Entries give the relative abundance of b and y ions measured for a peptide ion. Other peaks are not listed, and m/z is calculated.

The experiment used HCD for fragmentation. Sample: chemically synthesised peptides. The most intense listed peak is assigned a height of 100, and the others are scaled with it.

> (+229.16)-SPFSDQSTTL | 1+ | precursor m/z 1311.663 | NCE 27
317.202(35%) [b1]
561.323(20%) [b3]
648.355(18%) [b4]
763.382(100%) [b5]
891.441(36%) [b6]
978.473(33%) [b7]
995.468(66%) [y9]
1079.521(38%) [b8]
1180.568(36%) [b9]

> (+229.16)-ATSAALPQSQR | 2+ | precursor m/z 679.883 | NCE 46
175.119(69%) [y1]
301.207(24%) [b1]
303.178(5%) [y2]
390.210(7%) [y3]
402.255(13%) [b2]
489.287(28%) [b3]
560.324(68%) [b4]
615.321(22%) [y5]
631.361(100%) [b5]
728.405(5%) [y6]
744.445(25%) [b6]
870.479(3%) [y8]
957.511(4%) [y9]
1058.559(6%) [y10]

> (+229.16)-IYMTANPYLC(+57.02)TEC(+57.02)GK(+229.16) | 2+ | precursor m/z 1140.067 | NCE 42
343.254(100%) [b1]
376.276(18%) [y1]
433.297(22%) [y2]
506.318(74%) [b2]
593.328(25%) [y3]
637.358(41%) [b3]
722.370(9%) [y4]
738.406(29%) [b4]
809.443(15%) [b5]
823.418(10%) [y5]
923.486(16%) [b6]
983.449(9%) [y6]
1096.533(4%) [y7]
1259.596(1%) [y8]
1356.649(3%) [y9]

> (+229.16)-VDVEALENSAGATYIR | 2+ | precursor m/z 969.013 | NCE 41
175.119(41%) [y1]
288.203(5%) [y2]
329.239(24%) [b1]
444.266(100%) [b2]
451.266(8%) [y3]
543.334(20%) [b3]
552.314(4%) [y4]
623.351(3%) [y5]
672.377(46%) [b4]
680.373(6%) [y6]
743.414(46%) [b5]
751.410(7%) [y7]
838.442(7%) [y8]
856.498(23%) [b6]
952.485(16%) [y9]
985.540(16%) [b7]
1081.527(8%) [y10]
1099.583(5%) [b8]
1186.615(3%) [b9]
1194.611(7%) [y11]
1257.652(1%) [b10]
1265.648(13%) [y12]
1314.674(2%) [b11]
1394.691(7%) [y13]
1493.759(12%) [y14]
1608.786(6%) [y15]

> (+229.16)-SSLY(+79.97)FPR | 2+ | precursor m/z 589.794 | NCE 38
175.119(98%) [y1]
272.172(77%) [y2]
317.202(49%) [b1]
388.181(1%) [y5²⁺]
404.234(43%) [b2]
419.240(18%) [y3]
517.318(99%) [b3]
662.270(14%) [y4]
760.348(100%) [b4]
775.354(14%) [y5]
862.386(29%) [y6]
907.416(48%) [b5]

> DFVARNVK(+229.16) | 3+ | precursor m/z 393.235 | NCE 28
263.103(7%) [b2]
373.248(3%) [y4²⁺]
376.276(7%) [y1]
408.766(45%) [y5²⁺]
458.301(100%) [y6²⁺]
531.835(2%) [y7²⁺]
589.387(1%) [y3]

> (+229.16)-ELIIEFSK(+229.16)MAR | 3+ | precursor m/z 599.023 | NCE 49
175.119(65%) [y1]
246.156(9%) [y2]
359.213(85%) [b1]
377.197(6%) [y3]
411.247(2%) [y5²⁺]
472.297(100%) [b2]
484.781(10%) [y6²⁺]
585.381(73%) [b3]
605.844(6%) [y8²⁺]
698.465(24%) [b4]
709.937(2%) [b8²⁺]
718.928(4%) [y10²⁺]
821.486(7%) [y5]
827.508(20%) [b5]
968.555(8%) [y6]
974.576(3%) [b6]
1097.598(8%) [y7]
1210.682(12%) [y8]
1323.766(3%) [y9]

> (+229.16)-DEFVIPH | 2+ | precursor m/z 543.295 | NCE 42
156.077(86%) [y1]
253.130(43%) [y2]
345.197(15%) [b1]
474.240(64%) [b2]
621.308(100%) [b3]
720.377(49%) [b4]
833.461(5%) [b5]

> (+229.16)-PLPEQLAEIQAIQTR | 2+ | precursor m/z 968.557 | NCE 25
175.119(6%) [y1]
276.167(2%) [y2]
404.225(9%) [y3]
440.307(100%) [b2]
517.309(3%) [y4]
537.360(1%) [b3]
666.402(13%) [b4]
716.405(6%) [y6]
748.907(2%) [y13²⁺]
794.461(6%) [b5]
829.489(13%) [y7]
907.545(7%) [b6]
958.532(5%) [y8]
978.582(6%) [b7]
1029.569(7%) [y9]
1142.653(4%) [y10]
1220.709(4%) [b9]
1348.767(2%) [b10]
1496.807(20%) [y13]
1532.889(2%) [b12]

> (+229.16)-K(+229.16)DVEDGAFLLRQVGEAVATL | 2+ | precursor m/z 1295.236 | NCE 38
587.428(31%) [b1]
702.455(82%) [b2]
801.523(13%) [b3]
851.998(17%) [b11²⁺]
916.028(7%) [b12²⁺]
930.566(22%) [b4]
1045.593(100%) [b5]
1058.594(29%) [b15²⁺]
1094.112(27%) [b16²⁺]
1143.646(26%) [b17²⁺]
1173.652(11%) [b7]
1179.165(25%) [b18²⁺]
1229.689(10%) [b19²⁺]
1320.720(12%) [b8]
1544.880(61%) [y15]
1546.888(9%) [b10]